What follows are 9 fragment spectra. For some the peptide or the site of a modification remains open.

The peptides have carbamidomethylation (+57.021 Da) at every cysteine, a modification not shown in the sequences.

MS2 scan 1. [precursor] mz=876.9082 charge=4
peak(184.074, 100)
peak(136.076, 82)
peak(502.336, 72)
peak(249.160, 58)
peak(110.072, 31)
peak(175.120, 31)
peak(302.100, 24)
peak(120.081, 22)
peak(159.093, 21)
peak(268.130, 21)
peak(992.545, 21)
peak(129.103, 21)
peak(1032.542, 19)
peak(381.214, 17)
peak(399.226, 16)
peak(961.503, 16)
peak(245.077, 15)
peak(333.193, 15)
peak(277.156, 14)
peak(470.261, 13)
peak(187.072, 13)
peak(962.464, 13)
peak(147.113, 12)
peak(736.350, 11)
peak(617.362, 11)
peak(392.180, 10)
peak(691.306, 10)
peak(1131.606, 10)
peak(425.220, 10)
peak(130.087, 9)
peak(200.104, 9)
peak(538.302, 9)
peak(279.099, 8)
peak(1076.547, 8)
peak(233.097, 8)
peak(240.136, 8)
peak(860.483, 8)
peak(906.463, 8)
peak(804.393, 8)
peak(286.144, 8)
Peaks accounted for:
110.072  Imm-H
129.103  y1-H2O
130.087  y1-NH3
136.076  Imm-Y
147.113  y1
159.093  Imm-W
249.160  a2
277.156  b2
302.100  DEG internal
333.193  y2
392.180  b3
961.503  y8
1032.542  y9
1131.606  y10
Best match: LYDEGVGEEEDEEKLDEALAHVAGELTDLWK at M+2
Confidence: 60%
Lower-ranked matches: anything else (40%)

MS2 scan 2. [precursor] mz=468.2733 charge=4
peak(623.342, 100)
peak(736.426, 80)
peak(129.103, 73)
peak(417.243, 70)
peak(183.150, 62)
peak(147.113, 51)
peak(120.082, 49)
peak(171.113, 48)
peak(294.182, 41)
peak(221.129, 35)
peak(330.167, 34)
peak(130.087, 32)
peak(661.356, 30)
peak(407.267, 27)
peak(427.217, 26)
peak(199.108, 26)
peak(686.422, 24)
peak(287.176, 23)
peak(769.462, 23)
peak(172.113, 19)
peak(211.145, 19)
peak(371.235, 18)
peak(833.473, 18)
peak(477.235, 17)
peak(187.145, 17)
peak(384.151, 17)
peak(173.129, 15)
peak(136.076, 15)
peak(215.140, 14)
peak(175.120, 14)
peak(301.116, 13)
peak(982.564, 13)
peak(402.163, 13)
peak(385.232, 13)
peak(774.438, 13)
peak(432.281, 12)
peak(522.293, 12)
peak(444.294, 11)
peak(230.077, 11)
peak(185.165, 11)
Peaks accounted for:
129.103  b2^2
130.087  y1-NH3
147.113  y1
301.116  NDA internal
385.232  b8^2
402.163  NDAT internal
432.281  y4
661.356  y6
769.462  b8
774.438  y7
982.564  b10
Best match: KKGSAPSLVNILNDATIK at M+1
Confidence: 70%
Lower-ranked matches: KKGSAPSLVN[Deamidated]ILNDATIK (15%)
The 1 Da shift has two readings: isotope or deamidation.

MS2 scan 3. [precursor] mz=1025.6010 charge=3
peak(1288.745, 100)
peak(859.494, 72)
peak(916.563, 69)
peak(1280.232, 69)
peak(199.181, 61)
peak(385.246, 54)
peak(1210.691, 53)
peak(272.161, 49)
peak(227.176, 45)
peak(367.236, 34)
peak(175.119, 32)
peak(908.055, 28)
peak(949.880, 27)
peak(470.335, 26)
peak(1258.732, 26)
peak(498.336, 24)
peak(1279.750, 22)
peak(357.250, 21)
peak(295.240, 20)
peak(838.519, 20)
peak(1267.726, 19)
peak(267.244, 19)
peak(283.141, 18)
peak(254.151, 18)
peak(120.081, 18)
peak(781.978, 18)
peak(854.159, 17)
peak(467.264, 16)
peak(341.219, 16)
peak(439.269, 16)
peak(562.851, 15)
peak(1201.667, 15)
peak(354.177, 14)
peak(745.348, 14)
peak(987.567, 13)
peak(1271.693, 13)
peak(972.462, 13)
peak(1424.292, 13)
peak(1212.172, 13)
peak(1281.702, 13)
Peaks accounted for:
120.081  Imm-F
175.119  y1
199.181  a2
227.176  b2
254.151  LTG-H2O internal
272.161  LTG internal
357.250  a4
367.236  b4-H2O
385.246  b4
470.335  a5
498.336  b5
562.851  y10^2
781.978  y14^2
908.055  y16-NH3^2
916.563  y16^2
949.880  y26^3
1201.667  b23-H2O^2
1210.691  b23^2
1279.750  b24-H2O^2
1280.232  b24-NH3^2
1288.745  b24^2
1424.292  y26^2
Best match: LLTGLPGTLFNDLRPVLEVTNGVRPLLR at M+1
Confidence: 90%
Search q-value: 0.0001

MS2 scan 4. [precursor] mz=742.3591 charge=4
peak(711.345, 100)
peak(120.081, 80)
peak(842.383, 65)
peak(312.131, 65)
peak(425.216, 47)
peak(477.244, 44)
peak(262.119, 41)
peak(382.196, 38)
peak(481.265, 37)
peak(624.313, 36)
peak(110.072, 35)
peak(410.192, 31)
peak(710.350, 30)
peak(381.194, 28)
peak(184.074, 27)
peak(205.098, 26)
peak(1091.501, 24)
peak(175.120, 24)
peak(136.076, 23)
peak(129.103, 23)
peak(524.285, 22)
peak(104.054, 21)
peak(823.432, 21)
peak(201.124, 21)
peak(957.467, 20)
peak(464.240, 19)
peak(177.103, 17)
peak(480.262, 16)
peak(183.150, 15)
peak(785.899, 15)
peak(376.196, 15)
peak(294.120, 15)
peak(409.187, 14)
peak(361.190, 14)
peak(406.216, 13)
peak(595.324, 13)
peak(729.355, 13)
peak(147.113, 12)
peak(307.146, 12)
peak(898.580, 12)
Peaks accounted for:
104.054  Imm-M
110.072  Imm-H
120.081  Imm-F
175.120  y1
294.120  b3-H2O
312.131  b3
376.196  y3
425.216  b4
477.244  y4
524.285  b5
595.324  b6
624.313  y5
710.350  b7
711.345  y6
729.355  b14^2
785.899  b15^2
823.432  b8
842.383  y7
957.467  b18^2
Best match: SSHIVADIPGLHDDILDDPLMSFTSNR at M+1
Confidence: 99%
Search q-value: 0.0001

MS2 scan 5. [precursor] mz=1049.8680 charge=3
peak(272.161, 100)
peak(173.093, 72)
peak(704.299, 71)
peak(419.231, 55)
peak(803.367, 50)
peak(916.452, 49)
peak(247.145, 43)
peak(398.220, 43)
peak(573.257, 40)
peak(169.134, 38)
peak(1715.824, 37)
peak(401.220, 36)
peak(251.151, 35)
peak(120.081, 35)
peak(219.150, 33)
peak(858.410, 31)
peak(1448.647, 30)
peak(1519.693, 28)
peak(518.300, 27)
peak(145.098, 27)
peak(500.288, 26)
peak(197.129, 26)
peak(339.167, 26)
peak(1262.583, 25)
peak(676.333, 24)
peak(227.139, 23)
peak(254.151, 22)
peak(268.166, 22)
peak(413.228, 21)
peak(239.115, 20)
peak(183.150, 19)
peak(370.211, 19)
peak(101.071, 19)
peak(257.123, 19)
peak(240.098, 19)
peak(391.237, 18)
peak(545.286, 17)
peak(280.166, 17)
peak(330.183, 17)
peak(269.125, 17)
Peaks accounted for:
101.071  Imm-Q
120.081  Imm-F
145.098  a2
169.134  PV-CO internal
173.093  b2
197.129  PV internal
219.150  VF-CO internal
239.115  HT internal
247.145  VF internal
254.151  b3-H2O
257.123  QQ internal
268.166  PVA internal
272.161  b3
370.211  LQQ internal
391.237  a4
401.220  b4-H2O
413.228  y3
419.231  b4
500.288  b5-H2O
518.300  b5
573.257  y4
704.299  y5
803.367  y6
858.410  y15^2
916.452  y7
1262.583  y10
1448.647  y12
1519.693  y13
1715.824  y15
Best match: TAVFVLTTLQQVEPVAGECSVLVMCHTR at M+2
Confidence: 85%
Lower-ranked matches: anything else (15%)
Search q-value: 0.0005

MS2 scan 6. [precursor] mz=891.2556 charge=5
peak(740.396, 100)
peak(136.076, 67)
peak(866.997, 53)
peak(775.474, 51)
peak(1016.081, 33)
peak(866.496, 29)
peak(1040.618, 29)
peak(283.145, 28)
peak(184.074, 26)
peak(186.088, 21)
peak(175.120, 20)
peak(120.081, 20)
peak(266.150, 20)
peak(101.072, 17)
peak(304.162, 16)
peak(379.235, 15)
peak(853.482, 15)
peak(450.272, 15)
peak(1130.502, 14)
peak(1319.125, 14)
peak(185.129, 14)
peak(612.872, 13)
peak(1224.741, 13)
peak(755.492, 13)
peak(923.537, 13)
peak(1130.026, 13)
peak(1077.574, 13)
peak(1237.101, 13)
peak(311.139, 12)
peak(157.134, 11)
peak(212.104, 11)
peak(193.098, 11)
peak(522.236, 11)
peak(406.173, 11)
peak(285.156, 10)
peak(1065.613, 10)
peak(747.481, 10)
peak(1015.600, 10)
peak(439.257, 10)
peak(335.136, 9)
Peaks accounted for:
136.076  Imm-Y
157.134  AL-CO internal
175.120  y1
185.129  AL internal
186.088  NA internal
266.150  PPA internal
304.162  y2
335.136  GYN internal
379.235  b7-H2O^2
406.173  AGYN internal
450.272  PPALA internal
612.872  b12^2
740.396  y6
747.481  a7
775.474  b7
853.482  y7
1040.618  b10
1077.574  y9
1130.026  y17^2
1224.741  b12
1237.101  y19^2
Best match: KISLYGIPPALALAGYNAYTLYNEHWEHWSHLPPLEER at M+3
Confidence: 70%
Lower-ranked matches: KISLYGIPPALALAGYN[Deamidated]AYTLYNEHWEHWSHLPPLEER at M+2 (15%); anything else (15%)
The 1 Da shift has two readings: isotope or deamidation.

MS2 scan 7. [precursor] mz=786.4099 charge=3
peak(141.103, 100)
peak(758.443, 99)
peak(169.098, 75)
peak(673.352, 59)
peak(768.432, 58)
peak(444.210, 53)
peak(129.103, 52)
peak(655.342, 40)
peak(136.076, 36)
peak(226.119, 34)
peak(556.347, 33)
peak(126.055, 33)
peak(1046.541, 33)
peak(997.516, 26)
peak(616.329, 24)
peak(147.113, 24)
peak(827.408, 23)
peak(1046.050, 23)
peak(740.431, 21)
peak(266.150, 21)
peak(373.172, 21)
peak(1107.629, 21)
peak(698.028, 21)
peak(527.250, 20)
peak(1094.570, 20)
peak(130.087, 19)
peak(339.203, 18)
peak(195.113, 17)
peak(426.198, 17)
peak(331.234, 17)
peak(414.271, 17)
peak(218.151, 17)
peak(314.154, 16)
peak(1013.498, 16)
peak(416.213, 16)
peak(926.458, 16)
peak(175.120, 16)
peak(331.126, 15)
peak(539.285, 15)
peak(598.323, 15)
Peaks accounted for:
129.103  y1-H2O
130.087  y1-NH3
136.076  Imm-Y
141.103  a2
147.113  y1
169.098  b2
218.151  y2
266.150  b3
331.234  y3
339.203  PQL internal
556.347  y5
997.516  y18^2
1013.498  b19^2
1046.050  y19^2
1094.570  y20^2
Best match: APPPPASYRPPTNYGYAPQLAK at M+1
Confidence: 90%
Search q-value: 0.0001

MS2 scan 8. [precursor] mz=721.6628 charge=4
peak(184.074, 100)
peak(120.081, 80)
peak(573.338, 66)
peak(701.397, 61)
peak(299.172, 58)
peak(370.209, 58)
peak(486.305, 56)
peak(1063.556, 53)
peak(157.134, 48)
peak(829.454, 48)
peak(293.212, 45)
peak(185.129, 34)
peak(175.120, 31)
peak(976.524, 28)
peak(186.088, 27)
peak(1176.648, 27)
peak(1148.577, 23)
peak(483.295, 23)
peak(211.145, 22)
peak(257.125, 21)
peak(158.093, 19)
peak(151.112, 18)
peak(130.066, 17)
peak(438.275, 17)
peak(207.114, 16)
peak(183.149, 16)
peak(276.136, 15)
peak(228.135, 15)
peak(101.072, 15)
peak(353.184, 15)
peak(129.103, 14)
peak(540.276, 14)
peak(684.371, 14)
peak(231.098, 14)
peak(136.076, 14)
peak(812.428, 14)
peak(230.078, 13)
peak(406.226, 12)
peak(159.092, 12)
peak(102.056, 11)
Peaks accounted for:
101.072  Imm-Q
102.056  Imm-E
120.081  Imm-F
157.134  a2
158.093  y1-NH3
175.120  y1
183.149  PL-CO internal
185.129  b2
186.088  NA internal
211.145  PL internal
228.135  LN internal
231.098  TE internal
257.125  QQ internal
276.136  FQ internal
299.172  b3
353.184  b4-NH3
370.209  b4
406.226  y7-H2O^2
483.295  b5
486.305  y4
573.338  y5
684.371  y6-NH3
701.397  y6
812.428  y7-NH3
829.454  y7
976.524  y8
1063.556  y9
1176.648  y10
Best match: ALNALSTPLITELNAALLSFQQSPTIR at M+1
Confidence: 85%
Lower-ranked matches: ALNALSTPLITELN[Deamidated]AALLSFQQSPTIR (5%)
The 1 Da shift has two readings: isotope or deamidation.
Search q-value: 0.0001

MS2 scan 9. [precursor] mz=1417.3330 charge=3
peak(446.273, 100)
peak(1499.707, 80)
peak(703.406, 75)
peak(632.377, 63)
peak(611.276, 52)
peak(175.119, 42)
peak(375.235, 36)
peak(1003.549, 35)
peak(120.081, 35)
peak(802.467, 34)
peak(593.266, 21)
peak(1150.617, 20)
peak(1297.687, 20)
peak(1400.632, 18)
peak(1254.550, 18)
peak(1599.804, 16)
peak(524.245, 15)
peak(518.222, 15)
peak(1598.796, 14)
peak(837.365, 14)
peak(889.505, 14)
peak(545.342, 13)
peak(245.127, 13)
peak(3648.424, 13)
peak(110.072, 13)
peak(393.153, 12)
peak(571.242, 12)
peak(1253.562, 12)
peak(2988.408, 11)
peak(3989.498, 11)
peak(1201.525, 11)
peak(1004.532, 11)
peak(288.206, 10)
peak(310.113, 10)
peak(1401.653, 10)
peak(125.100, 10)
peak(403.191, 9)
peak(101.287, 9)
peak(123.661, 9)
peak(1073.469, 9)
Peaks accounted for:
110.072  Imm-H
120.081  Imm-F
175.119  y1
245.127  PF internal
288.206  y2
310.113  b3
375.235  y3
393.153  b4-H2O
446.273  y4
518.222  PFSAD internal
524.245  b5
545.342  y5
593.266  b6-H2O
611.276  b6
632.377  y6
703.406  y7
802.467  y8
837.365  b8
889.505  y9
1003.549  y10
1150.617  y11
1253.562  b12
1297.687  y12
1400.632  b13
1499.707  b14
1598.796  y15
1599.804  y15 13C
Best match: HGDTISPESDTLFVGNM[Oxidation]PFSADESVVSDFFNSVASVASLR at M+2
Confidence: 90%
Lower-ranked matches: HGDTISPESDTLFVGN[Deamidated]M[Oxidation]PFSADESVVSDFFNSVASVASLR at M+1 (10%)
The 1 Da shift has two readings: isotope or deamidation.
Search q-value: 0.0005

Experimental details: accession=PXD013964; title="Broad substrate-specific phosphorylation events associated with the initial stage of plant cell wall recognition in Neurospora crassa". The sample material stems from Neurospora crassa. The peptides result from digestion with trypsin. Instrument for these spectra: Q Exactive.